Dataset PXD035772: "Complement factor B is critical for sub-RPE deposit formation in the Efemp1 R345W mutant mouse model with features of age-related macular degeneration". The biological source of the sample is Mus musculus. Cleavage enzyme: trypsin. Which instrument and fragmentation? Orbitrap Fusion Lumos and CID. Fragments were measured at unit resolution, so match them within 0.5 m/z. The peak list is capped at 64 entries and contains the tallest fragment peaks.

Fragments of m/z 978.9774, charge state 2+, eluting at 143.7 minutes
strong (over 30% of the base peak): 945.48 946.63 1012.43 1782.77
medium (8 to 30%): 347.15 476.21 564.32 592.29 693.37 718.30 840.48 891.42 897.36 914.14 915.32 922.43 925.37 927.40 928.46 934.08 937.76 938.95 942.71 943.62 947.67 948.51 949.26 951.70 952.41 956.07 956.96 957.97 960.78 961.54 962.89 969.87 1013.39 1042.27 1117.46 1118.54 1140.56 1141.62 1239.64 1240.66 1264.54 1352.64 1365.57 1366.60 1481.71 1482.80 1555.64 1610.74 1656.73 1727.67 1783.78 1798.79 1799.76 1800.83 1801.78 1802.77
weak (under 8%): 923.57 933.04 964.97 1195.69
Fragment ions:
1012.43,b7
945.48,y8
1782.77,b14
946.63,y8 M+1
1481.71,b11
1239.64,b9
1365.57,y12
1140.56,b8
1656.73,y14
1352.64,b10
1610.74,b12
1264.54,y11
1117.46,y10
927.40,y8-H2O
969.87,precursor-H2O²⁺
1013.39,b7 M+1
476.21,y4
840.48,b5
592.29,b3
564.32,a3
693.37,b4
1783.78,b14 M+1
718.30,y6
1366.60,y12 M+1
1240.66,b9 M+1
347.15,y3
1118.54,y10 M+1
897.36,b6
1555.64,y13
1141.62,b8 M+1
1482.80,b11 M+1
Best hit: [TMT6plex]-ATW[Trp->Kynurenin]TFGDQVLEEGDR (probable)
Calculated mass: 1955.9428 Da
Error: -1.3 ppm
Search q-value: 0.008
Protein: Titin (Ttn, A2ASS6)
Location: 15215-15229
Protein's organism: Mus musculus
Neutral mass: 1955.940 Da
Stretches of unproven order: G13-D14